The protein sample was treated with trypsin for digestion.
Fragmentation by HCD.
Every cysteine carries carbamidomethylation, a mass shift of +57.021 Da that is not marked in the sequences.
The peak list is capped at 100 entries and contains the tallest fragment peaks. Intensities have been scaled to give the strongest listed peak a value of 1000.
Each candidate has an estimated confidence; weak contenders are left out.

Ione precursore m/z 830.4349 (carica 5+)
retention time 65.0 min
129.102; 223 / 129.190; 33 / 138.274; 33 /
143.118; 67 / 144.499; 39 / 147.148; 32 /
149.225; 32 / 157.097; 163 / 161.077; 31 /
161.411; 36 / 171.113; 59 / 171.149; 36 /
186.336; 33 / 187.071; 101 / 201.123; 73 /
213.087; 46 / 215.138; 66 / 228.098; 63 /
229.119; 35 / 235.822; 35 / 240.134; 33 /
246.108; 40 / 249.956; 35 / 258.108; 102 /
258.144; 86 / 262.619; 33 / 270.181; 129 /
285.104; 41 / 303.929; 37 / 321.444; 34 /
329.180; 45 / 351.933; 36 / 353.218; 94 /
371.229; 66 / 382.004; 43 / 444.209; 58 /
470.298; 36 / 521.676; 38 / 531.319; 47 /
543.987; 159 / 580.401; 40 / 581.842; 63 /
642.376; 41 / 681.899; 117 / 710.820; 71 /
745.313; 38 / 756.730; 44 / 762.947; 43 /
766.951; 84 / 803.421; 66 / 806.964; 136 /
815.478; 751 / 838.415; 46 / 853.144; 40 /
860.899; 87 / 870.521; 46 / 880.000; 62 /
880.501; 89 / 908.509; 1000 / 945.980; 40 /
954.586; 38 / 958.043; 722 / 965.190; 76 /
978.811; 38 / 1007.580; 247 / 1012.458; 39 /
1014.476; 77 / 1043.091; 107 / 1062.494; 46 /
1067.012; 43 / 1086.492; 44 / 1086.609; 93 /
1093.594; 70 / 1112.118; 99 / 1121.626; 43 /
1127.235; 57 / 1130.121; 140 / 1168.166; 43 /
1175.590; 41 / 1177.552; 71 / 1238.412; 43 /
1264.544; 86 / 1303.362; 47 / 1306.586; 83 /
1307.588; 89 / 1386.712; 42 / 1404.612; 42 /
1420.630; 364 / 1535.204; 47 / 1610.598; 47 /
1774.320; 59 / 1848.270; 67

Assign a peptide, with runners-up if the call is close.
* [+43.0058]-ILTVEDHYYEGGIGEAVSSAVVGEPGITVTHLAVNRVPR	99%

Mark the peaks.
[(129.102, "a_1"), (143.118, "GI-CO internal"), (157.097, "b_1"), (171.113, "GI internal"), (187.071, "EG internal"), (201.123, "TV internal"), (215.138, "LT internal"), (228.098, "SSA-H2O internal"), (229.119, "VE internal"), (240.134, "AVS-H2O internal"), (246.108, "SSA internal"), (258.108, "GEA internal"), (258.144, "AVS internal"), (270.181, "b_2"), (353.218, "b_3-H2O"), (371.229, "b_3"), (470.298, "b_4"), (531.319, "y_9²⁺"), (543.987, "y_15³⁺"), (581.842, "y_10²⁺"), (681.899, "y_12²⁺"), (710.820, "b_12²⁺"), (766.951, "y_14²⁺"), (806.964, "y_15-NH3²⁺"), (815.478, "y_15²⁺"), (880.000, "y_16²⁺"), (880.501, "y_16²⁺+i"), (908.509, "y_17²⁺"), (958.043, "y_18²⁺"), (1007.580, "y_19²⁺"), (1014.476, "b_8"), (1043.091, "y_20²⁺"), (1086.609, "y_21²⁺"), (1121.626, "y_22-NH3²⁺"), (1130.121, "y_22²⁺"), (1177.552, "b_9"), (1306.586, "b_10"), (1307.588, "b_10+i"), (1420.630, "b_12")]